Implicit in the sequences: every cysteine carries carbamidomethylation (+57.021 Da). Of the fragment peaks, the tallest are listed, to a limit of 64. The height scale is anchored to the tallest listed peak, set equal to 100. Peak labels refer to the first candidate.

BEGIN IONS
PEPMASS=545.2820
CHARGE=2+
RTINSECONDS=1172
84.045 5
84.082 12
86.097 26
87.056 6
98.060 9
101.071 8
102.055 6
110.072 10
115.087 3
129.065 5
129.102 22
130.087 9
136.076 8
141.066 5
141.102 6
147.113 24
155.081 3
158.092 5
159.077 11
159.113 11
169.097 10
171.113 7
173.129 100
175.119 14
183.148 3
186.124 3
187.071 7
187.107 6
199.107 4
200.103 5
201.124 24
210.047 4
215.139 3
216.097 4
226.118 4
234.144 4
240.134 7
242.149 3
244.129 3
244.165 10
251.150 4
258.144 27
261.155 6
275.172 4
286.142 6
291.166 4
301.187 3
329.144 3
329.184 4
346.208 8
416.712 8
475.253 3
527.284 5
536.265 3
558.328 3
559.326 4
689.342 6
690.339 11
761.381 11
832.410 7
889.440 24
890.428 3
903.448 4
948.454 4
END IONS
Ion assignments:
- 173.129: a2+
- 258.144: b3+
- 86.097: immonium L/I
- 201.124: b2+
- 147.113: y1+
- 889.440: y9+
- 129.102: y1-H2O+
- 84.082: immonium K-NH3
- 761.381: y7+
- 159.077: int AS
- 690.339: y6+
- 130.087: y1-NH3+
- 346.208: y3+
- 101.071: immonium Q
- 416.712: y8++
- 832.410: y8+
- 171.113: int LG
- 240.134: b3-H2O+
- 102.055: immonium E
- 129.065: int GA
- 141.066: int AS-H2O
- 200.103: int AQ
- 84.045: immonium E-H2O
- 275.172: y2+
- 216.097: int SQ
- 329.184: b4+
- 475.253: y4+
- 301.187: a4+
- 242.149: int LGA
- 329.144: int QEA
Peptide: SLGAASQEAQK
Estimated probability: 99%
Chemical formula: C44H76N14O18 | Monoisotopic mass: 1088.5462 Da | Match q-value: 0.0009 | From protein: AP-2 complex subunit alpha (apa-2, Q22601) | Position in protein: 829-839 | Taxon: Caenorhabditis elegans | Residues whose order the peaks leave open: S1-L2, S6-Q7

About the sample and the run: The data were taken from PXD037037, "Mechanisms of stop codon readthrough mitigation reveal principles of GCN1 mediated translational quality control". Species listed for the study: Caenorhabditis elegans and Homo sapiens. The protease used was trypsin. Recorded with HCD fragmentation (instrument: Q Exactive HF).